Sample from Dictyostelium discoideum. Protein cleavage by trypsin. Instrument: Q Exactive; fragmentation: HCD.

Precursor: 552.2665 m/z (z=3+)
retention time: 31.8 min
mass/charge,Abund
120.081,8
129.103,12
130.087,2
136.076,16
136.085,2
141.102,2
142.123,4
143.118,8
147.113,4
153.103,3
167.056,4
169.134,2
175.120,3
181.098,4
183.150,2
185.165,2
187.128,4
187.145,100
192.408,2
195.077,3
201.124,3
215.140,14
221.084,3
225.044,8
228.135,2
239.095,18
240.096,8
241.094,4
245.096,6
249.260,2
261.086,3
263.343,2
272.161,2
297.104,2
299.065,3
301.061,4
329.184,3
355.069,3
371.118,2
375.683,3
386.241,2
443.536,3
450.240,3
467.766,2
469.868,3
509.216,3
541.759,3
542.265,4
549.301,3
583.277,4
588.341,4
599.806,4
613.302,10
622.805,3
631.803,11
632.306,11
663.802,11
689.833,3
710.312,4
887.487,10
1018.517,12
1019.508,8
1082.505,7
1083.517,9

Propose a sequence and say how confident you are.
TINPM[+15.9949]GGFAHYGM[+15.9949]VK (99%)

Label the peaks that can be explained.
147.113 y1, 450.240 y4, 613.302 y5, 375.683 y6²⁺, 1082.505 y10, 541.759 y10²⁺, 663.802 y12²⁺, 215.140 b2, 329.184 b3, 129.103 y1-H2O, 130.087 y1-NH3, 386.241 y4-CH4SO, 549.301 y5-CH4SO, 1018.517 y10-CH4SO, 631.803 y12-CH4SO²⁺, 187.145 a2, 228.135 IN internal, 245.096 PM[+15.9949] internal, 120.081 imm F, 136.076 imm Y, 542.265 y10²⁺ isotope, 632.306 y12-CH4SO²⁺ isotope, 1083.517 y10 isotope

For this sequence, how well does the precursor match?
Calculated m/z 552.2621 implies an error of +8.0 ppm.